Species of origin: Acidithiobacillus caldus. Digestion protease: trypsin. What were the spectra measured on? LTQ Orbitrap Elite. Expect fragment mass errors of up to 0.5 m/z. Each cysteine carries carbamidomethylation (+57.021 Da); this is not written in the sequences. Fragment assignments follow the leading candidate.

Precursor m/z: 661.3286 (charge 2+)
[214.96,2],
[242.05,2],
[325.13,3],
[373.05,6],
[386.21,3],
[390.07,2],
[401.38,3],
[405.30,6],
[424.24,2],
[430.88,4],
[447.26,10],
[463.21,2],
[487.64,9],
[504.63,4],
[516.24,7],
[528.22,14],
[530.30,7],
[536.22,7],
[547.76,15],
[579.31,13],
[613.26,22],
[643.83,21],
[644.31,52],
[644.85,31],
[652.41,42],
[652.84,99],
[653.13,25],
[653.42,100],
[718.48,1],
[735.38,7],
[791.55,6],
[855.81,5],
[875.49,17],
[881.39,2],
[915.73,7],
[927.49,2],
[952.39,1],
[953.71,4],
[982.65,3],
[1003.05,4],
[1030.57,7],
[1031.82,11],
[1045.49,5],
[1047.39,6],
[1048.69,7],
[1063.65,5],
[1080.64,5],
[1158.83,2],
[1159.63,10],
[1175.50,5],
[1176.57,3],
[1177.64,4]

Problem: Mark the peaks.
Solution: y3 (390.07) | y4 (447.26) | y9 (1080.64) | b7 (875.49) | b9 (1047.39) | y9-NH3 (1063.65) | b4-NH3 (424.24) | b9-NH3 (1030.57) | b10-H2O++ (579.31) | p-H2O++ (652.41)

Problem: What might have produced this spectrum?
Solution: QIQAYRDGDKQ
Probability correct: 99%